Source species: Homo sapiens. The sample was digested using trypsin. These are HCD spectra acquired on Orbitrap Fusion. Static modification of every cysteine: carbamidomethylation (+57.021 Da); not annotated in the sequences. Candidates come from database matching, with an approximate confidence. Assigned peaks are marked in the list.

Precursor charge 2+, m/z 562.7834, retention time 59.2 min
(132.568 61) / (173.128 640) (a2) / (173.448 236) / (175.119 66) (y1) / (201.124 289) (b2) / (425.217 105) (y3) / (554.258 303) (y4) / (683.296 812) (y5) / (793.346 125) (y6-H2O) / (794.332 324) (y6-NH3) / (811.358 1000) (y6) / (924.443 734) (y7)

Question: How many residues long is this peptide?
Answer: It has 9 residues.

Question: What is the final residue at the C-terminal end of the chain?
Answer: Arginine, symbol R.

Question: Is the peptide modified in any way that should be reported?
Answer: None to report.

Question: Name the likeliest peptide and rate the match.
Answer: {"SLLQEESYR": "almost certain, 99%"}

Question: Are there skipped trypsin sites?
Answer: There are none.

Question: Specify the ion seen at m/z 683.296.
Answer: Assignment for m/z 683.296: y5, i.e. the last 5 residues (EESYR), charge 1+.

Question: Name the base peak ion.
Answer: The m/z 811.358 peak is y6, meaning the last 6 residues (QEESYR), charge 1+.